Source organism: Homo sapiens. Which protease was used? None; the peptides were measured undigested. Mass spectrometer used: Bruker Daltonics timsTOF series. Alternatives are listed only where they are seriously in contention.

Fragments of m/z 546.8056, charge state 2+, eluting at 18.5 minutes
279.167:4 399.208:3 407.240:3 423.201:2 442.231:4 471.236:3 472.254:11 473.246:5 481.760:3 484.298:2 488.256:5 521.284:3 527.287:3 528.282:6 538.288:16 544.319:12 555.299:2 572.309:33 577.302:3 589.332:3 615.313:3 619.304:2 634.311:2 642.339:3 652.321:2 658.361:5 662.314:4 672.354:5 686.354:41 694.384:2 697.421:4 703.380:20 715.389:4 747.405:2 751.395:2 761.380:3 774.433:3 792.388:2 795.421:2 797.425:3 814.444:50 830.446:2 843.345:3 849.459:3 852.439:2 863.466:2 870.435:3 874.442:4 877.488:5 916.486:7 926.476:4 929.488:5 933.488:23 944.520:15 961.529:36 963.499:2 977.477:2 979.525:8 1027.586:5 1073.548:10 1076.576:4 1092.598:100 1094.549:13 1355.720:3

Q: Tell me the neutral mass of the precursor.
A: 1091.597 Da, which is the difference m/z − 1.00728 multiplied by 2.

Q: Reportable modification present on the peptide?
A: No, none to report.

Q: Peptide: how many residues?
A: Number of residues: 9.

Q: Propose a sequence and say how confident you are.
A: NRTTVNKFL
Certainty: confident, 98%

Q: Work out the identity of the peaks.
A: 279.167 is y2, 399.208 is b7-NH3²⁺, 472.254 is b8-H2O²⁺, 473.246 is b4, 538.288 is precursor-NH3²⁺, 544.319 is a5, 572.309 is b5, 658.361 is a6, 686.354 is b6, 797.425 is b7-NH3, 814.444 is b7, 961.529 is b8, 1092.598 is precursor

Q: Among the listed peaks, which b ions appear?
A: b4, b5, b6, b7 and b8.

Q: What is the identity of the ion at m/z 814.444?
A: The ion b7 gives the peak at m/z 814.444; it corresponds to the first 7 residues (NRTTVNK), charge 1+.

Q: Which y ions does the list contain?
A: y2.